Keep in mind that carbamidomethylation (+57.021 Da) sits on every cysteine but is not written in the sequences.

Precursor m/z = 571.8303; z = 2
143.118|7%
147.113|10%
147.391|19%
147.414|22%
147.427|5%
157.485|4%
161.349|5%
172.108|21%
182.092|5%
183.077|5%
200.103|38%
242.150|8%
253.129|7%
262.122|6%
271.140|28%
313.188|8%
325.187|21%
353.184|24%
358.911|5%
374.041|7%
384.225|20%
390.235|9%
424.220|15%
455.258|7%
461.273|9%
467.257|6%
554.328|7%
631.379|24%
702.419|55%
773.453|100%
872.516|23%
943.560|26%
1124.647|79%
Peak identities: y1 +K (147.113); y4 +AAT (390.235); y5 +A (461.273); y7 +AV (631.379); y8 +A (702.419); y9 +A (773.453); y10 +V (872.516); y11 +A (943.560); b2 +QA (200.103); b3 +A (271.140); b2-H2O (182.092); b2-NH3 (183.077); b3-H2O (253.129); b4-NH3 (353.184); b5-NH3 (424.220); a2 (172.108); int(AAV) (242.150); int(AAVA) (313.188)
First choice: QAAVAAAVAAATK
Assignment confidence: confident
Chemical formula: C49H87N15O16
Precursor mass error: +0.5 ppm
Explained intensity: 65%
Precursor neutral mass: 1141.646 Da

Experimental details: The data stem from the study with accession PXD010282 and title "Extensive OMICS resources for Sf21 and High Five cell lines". Species listed for the study: Spodoptera frugiperda and Trichoplusia ni. The sample: strain: High Five; material: cells; extract: tryptic peptides, high pH reversed-phase prefractionated; method: MaxQuant Andromeda peak list, HCD FTMS. Proteins were digested with trypsin. Charge deconvolution was applied to those fragments whose charge was readable.